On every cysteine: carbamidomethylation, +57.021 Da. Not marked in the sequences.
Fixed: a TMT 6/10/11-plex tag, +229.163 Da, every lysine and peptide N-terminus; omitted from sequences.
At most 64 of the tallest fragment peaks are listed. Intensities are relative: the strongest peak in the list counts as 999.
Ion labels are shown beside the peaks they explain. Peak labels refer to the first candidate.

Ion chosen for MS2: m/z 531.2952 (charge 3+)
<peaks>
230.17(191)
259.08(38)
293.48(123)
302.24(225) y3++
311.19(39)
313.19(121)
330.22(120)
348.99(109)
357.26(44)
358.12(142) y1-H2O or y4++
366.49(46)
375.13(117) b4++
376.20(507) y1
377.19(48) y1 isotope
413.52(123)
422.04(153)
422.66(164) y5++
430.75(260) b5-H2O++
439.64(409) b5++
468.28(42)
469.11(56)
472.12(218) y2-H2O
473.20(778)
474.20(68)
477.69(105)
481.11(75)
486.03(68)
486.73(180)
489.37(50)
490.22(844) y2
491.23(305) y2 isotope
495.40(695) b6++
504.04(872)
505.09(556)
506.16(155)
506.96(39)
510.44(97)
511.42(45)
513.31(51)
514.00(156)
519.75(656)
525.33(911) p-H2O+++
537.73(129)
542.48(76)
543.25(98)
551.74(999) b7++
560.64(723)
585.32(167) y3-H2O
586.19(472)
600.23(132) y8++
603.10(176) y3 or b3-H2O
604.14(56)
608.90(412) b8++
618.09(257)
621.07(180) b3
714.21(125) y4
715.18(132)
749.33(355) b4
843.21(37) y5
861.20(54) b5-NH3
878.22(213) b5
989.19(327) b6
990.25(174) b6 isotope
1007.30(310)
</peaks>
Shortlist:
1) YIDQEE(-h2o)LNK	medium
2) YIDQE(-h2o)ELNK	very low
Observed mass: 1590.864 Da

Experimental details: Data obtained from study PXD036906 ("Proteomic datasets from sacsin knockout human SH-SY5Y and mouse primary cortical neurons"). Sample origin: Mus musculus. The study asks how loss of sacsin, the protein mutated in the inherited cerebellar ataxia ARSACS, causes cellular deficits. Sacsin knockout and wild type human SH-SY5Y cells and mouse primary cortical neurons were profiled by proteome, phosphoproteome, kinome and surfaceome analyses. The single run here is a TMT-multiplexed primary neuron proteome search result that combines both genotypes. Cleaved with trypsin. Fragmentation | CID. Fragments were measured at unit resolution, so match them within 0.5 m/z.